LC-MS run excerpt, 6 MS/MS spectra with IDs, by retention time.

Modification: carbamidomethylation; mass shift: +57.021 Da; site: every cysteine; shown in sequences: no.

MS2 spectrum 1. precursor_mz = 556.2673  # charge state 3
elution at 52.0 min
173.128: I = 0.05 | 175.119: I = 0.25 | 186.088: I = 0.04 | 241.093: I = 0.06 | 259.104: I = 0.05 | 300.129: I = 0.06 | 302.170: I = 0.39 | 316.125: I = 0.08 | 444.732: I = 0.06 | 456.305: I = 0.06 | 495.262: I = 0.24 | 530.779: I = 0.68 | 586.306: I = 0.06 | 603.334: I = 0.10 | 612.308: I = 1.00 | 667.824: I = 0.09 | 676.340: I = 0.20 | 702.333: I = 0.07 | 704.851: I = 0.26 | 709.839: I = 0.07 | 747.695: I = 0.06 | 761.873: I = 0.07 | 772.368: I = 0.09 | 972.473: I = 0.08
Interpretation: GSNGQYATVADSANRR, very high
PTMs: none
Theoretical neutral mass: 1665.7819 Da
Bonds covered: 9 of 15
Order not fixed by the main ion series: G1-S2, V9-D11, S12-R15
Matched peaks:
ion	m/z
y1+	175.12
y5+	603.33
y5++	302.17
y8++	444.73
y9++	495.26
y10++	530.78
y11++	612.31
y12++	676.34
y13++	704.85
y14++	761.87
b3+	259.10
b4+	316.13
y5-NH3+	586.31
y7-NH3+	772.37
y12-NH3++	667.82
b3-H2O+	241.09
internal GQ	186.09
internal NGQ	300.13

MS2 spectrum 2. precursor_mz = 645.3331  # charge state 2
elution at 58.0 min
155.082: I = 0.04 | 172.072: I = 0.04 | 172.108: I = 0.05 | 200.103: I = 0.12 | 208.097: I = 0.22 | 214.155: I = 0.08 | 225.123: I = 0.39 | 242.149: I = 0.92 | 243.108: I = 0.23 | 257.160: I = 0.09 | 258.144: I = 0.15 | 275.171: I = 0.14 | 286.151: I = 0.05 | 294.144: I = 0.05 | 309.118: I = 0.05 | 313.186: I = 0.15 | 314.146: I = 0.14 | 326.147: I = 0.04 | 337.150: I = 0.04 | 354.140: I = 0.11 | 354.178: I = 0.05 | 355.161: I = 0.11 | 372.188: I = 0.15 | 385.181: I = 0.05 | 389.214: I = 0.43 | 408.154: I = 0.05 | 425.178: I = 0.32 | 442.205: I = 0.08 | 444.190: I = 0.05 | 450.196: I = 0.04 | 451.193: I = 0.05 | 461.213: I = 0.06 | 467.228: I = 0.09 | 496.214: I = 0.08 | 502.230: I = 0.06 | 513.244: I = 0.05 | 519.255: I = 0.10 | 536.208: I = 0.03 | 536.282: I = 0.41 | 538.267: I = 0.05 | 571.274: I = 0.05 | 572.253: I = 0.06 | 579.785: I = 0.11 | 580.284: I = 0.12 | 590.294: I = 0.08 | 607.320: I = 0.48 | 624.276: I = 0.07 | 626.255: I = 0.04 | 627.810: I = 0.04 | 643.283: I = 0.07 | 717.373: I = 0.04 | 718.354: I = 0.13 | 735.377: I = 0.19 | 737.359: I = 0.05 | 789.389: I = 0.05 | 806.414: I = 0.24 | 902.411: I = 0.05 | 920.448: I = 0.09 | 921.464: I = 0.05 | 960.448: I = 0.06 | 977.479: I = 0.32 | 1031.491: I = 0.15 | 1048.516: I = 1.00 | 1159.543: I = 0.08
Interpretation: LQAGNAQAFNQK, very high
PTMs: none
Theoretical neutral mass: 1288.6524 Da
Bonds covered: 8 of 11
Order not fixed by the main ion series: L1-Q2, G4-N5, Q11-K12
Matched peaks:
ion	m/z
y2+	275.17
y3+	389.21
y4+	536.28
y5+	607.32
y6+	735.38
y7+	806.41
y9+	977.48
y10+	1048.52
b2+	242.15
b3+	313.19
y2-H2O+	257.16
y2-NH3+	258.14
y3-NH3+	372.19
y4-NH3+	519.26
y5-NH3+	590.29
y6-NH3+	718.35
y7-NH3+	789.39
y9-NH3+	960.45
y10-NH3+	1031.49
y11-NH3+	1159.54
b2-NH3+	225.12
b5-NH3+	467.23
b8-NH3+	737.36
a2+	214.16
internal GN	172.07
internal QA-CO	172.11
internal QA	200.10
internal NQ	243.11
internal NAQ	314.15
internal NAQA	385.18
internal QAFN	461.21

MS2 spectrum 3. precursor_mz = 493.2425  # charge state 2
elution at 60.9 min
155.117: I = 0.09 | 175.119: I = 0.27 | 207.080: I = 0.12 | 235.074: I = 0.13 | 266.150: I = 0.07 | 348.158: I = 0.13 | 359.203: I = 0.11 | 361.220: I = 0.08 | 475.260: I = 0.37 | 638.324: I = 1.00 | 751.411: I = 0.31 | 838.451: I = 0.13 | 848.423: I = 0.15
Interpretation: M[Oxidation]SIYNSVR, very high
PTMs: oxidation on M1
Theoretical neutral mass: 984.4699 Da
Bonds covered: 6 of 7
Order not fixed by the main ion series: S6-V7
Matched peaks:
ion	m/z
y1+	175.12
y3+	361.22
y4+	475.26
y5+	638.32
y6+	751.41
y7+	838.45
b2+	235.07
b3+	348.16
a2+	207.08

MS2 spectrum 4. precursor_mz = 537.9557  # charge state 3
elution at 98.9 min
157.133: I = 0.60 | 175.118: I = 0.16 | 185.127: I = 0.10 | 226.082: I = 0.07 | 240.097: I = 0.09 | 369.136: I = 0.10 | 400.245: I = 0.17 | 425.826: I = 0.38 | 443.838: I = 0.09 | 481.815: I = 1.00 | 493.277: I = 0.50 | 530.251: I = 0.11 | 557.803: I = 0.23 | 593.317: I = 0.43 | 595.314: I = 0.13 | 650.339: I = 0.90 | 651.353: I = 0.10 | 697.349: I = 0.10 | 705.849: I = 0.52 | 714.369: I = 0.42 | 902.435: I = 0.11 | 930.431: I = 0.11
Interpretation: ALQNAEGEVAALNRR, very high
PTMs: none
Theoretical neutral mass: 1610.8489 Da
Bonds covered: 7 of 14
Order not fixed by the main ion series: A1-L2, G7-E8, V9-R14
Matched peaks:
ion	m/z
y1+	175.12
y7++	400.25
y9++	493.28
y10++	557.80
y11++	593.32
y12++	650.34
y13++	714.37
b2+	185.13
y13-NH3++	705.85
a2+	157.13

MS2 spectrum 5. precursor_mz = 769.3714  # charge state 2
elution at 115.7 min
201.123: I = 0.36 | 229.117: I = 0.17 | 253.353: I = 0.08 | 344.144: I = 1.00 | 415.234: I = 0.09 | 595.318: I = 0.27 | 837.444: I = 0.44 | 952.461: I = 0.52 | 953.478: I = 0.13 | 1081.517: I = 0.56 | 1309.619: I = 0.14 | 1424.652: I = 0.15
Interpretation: IDDIEDEIYREK, very high
PTMs: none
Theoretical neutral mass: 1536.7308 Da
Bonds covered: 7 of 11
Order not fixed by the main ion series: E7-I8, Y9-K12
Matched peaks:
ion	m/z
y4+	595.32
y6+	837.44
y7+	952.46
y8+	1081.52
y10+	1309.62
y11+	1424.65
b2+	229.12
b3+	344.14
a2+	201.12

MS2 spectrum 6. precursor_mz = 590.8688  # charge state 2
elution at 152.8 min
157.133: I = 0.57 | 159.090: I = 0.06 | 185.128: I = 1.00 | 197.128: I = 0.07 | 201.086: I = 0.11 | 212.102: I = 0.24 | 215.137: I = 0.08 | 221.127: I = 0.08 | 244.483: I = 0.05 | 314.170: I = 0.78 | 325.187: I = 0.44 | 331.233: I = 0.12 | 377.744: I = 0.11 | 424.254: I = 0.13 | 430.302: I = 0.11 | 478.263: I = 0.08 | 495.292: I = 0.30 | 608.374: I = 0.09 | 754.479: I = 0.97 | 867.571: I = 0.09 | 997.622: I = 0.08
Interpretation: LAEIPNIVAIK, very high
PTMs: none
Theoretical neutral mass: 1179.7227 Da
Bonds covered: 5 of 10
Order not fixed by the main ion series: L1-A2, P5-I7, A9-K11
Matched peaks:
ion	m/z
y3+	331.23
y4+	430.30
y7+	754.48
y7++	377.74
y8+	867.57
b2+	185.13
b3+	314.17
a2+	157.13
internal AE	201.09
internal PN	212.10
internal IPN	325.19
internal PNIV	424.25
internal PNIVA	495.29
internal PNIVAI	608.37

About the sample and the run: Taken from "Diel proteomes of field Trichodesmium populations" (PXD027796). Field populations of the nitrogen-fixing cyanobacterium Trichodesmium were sampled over a diel cycle in the subtropical Atlantic to follow day-night oscillations of the proteome. Colonies were collected in biological triplicate at several time points, and the study asks how photosynthesis and nitrogen fixation can occur together during the day. Proteolysis was carried out with trypsin. Instrument for these spectra: Q Exactive HF.